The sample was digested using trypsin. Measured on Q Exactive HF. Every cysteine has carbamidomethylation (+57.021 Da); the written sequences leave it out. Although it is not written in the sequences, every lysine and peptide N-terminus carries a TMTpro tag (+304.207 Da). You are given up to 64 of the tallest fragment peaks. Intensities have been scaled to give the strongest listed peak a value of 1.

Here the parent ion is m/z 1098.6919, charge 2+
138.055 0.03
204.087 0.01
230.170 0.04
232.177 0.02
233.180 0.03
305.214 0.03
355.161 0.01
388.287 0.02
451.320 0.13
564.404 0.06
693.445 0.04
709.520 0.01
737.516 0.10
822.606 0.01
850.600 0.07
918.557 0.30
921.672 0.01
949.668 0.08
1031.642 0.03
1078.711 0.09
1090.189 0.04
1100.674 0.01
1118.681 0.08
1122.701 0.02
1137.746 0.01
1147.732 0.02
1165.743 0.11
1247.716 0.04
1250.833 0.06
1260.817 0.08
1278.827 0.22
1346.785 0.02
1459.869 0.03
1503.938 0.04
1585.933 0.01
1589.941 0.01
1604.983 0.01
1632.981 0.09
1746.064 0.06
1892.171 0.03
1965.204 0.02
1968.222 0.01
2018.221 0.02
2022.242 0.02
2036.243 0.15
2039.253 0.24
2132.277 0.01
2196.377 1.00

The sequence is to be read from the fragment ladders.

Precursor m/z 1098.6919, charge 2+, neutral mass 2195.369 Da.

y fragments, read from the C-terminus, starting with one water and one proton (19.018):
y1 451.320: +432.302 = K(+304.21)
y2 564.404: +113.084 = L/I
y3 693.445: +129.041 = E
y5 918.557: +225.112 = tentatively P + Q, order unknown
y6 1031.642: +113.085 = L/I
y7 1118.681: +87.039 = S
y8 1247.716: +129.035 = E
y9 1346.785: +99.069 = V
y10 1459.869: +113.084 = L/I
From the last y ion to the whole peptide (MH+): 736.51 = K(+304.21) with the terminal +304.21

For the b series, read from the N-terminus and start from a proton (1.007):
b1 737.516: +736.509 = K(+304.21) with the terminal +304.21
b2 850.600: +113.084 = L/I
b3 949.668: +99.068 = V
b4 1078.711: +129.043 = E
b5 1165.743: +87.032 = S
b6 1278.827: +113.084 = L/I
b8 1503.938: +225.111 = tentatively P + Q, order unknown
b9 1632.981: +129.043 = E
b10 1746.064: +113.083 = L/I
Between the last b ion and the whole peptide (MH+ - H2O): 432.30 = K(+304.21)

Putting the steps together: KLVESL<gap 225.111>ELK. This is not a full sequence. L is written for L/I.

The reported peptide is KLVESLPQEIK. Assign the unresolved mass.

225.111 Da is PQ, whose residues add up to 225.111.
Whole peptide: calculated 2195.371 Da, measured 2195.369.

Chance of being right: 99%
Identified fragments: 305.21 = intact tag | 355.16 = int(PQE) | 451.32 = y1 | 564.40 = y2 | 693.45 = y3 | 709.52 = a1 | 737.52 = b1 | 822.61 = a2 | 850.60 = b2 | 918.56 = y5 | 921.67 = a3 | 949.67 = b3 | 1031.64 = y6 | 1078.71 = b4 | 1090.19 = precursor-NH3++ | 1118.68 = y7 | 1137.75 = a5 | 1147.73 = b5-H2O | 1165.74 = b5 | 1247.72 = y8 | 1250.83 = a6 | 1260.82 = b6-H2O | 1278.83 = b6 | 1346.79 = y9 | 1459.87 = y10 | 1503.94 = b8 | 1604.98 = a9 | 1632.98 = b9 | 1746.06 = b10 | 2196.38 = precursor